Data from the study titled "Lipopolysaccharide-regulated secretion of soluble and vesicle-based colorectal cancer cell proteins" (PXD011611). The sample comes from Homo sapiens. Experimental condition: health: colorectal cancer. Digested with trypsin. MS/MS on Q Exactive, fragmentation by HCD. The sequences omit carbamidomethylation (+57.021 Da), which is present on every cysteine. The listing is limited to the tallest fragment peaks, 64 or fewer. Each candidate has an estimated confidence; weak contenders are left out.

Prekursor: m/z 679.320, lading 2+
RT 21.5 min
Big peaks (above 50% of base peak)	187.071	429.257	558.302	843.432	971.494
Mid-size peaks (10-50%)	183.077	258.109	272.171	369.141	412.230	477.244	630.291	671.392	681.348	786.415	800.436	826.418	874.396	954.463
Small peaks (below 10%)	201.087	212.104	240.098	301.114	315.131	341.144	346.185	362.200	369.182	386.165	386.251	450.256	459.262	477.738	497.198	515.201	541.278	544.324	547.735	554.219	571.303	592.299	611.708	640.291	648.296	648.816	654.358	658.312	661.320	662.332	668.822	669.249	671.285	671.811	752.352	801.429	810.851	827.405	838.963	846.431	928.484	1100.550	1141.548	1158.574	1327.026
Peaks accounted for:
y3	429.257
y4	558.302
y5	671.392
y6	786.415
y7	843.432
y8	971.494
y9	1100.550
b2	201.087
b3	258.109
y3-NH3	412.230
y4-NH3	541.278
y5-NH3	654.358
y7-NH3	826.418
y8-NH3	954.463
y8-H2O²⁺	477.244
y8-NH3²⁺	477.738
b2-H2O	183.077
b3-H2O	240.098
b4-H2O	369.141
b5-H2O	497.198
b6-H2O	554.219
b7-H2O	669.249
int. GE	187.071
int. QGD	301.114
int. GEQ	315.131
int. AGEQ	386.165
Sequences that fit:
* EAGEQGDIEPR[Deamidated]R 0.60
* EAGEQGDIEPRR[Deamidated] 0.25
The peaks do not settle the modification site.
From protein: Ras GTPase-activating protein-binding protein 1 (G3BP1, Q13283)